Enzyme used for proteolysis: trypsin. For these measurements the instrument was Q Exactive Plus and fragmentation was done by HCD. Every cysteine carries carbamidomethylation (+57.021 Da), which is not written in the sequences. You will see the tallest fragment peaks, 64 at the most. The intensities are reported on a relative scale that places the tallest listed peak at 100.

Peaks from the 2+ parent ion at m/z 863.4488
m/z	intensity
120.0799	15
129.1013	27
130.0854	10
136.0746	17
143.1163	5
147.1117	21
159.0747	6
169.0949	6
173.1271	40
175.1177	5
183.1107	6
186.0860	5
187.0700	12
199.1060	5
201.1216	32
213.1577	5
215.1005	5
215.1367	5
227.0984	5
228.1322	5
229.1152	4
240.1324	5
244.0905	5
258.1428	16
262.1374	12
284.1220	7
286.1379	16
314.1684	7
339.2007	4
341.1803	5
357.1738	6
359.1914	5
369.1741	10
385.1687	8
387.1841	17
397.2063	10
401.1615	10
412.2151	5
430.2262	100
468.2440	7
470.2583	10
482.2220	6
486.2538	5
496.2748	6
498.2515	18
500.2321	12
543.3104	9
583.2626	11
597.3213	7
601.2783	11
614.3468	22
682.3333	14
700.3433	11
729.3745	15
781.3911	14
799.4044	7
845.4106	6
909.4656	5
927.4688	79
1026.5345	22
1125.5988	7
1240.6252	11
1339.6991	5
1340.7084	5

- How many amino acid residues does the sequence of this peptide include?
  Number of residues: 17.

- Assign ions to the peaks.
  147.1117 = y1; 262.1374 = y2; 430.2262 = y4; 543.3104 = y5; 614.3468 = y6; 729.3745 = y7; 927.4688 = y9; 1026.5345 = y10; 1125.5988 = y11; 1240.6252 = y12; 1339.6991 = y13; 201.1216 = b2; 258.1428 = b3; 387.1841 = b4; 486.2538 = b5; 601.2783 = b6; 700.3433 = b7; 799.4044 = b8; 129.1013 = y1-H2O; 130.0854 = y1-NH3; 412.2151 = y4-H2O; 597.3213 = y6-NH3; 909.4656 = y9-H2O; 183.1107 = b2-H2O; 240.1324 = b3-H2O; 369.1741 = b4-H2O; 468.2440 = b5-H2O; 583.2626 = b6-H2O; 682.3333 = b7-H2O; 173.1271 = a2; 359.1914 = a4; 159.0747 = internal-GQ[+0.9840]-CO; 169.0949 = internal-PA; 187.0700 = internal-GQ[+0.9840]; 199.1060 = internal-PT; 215.1005 = internal-VD; 229.1152 = internal-Q[+0.9840]V; 284.1220 = internal-PAD; 286.1379 = internal-VGQ[+0.9840]; 314.1684 = internal-VDV; 385.1687 = internal-PTDA; 397.2063 = internal-DAIP; 401.1615 = internal-GQ[+0.9840]VD; 498.2515 = internal-PTDAI; 1340.7084 = y13 iso1

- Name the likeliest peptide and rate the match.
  {"TVGQ[+0.9840]VDVVPTDAIPADK": "99%"}

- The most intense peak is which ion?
  The peak at m/z 430.2262 is y4: the last 4 residues (PADK), charge 1+.

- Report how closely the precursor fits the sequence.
  The m/z should be 863.4489 in theory, so the error is -0.1 ppm.

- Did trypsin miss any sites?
  Missed sites: 0.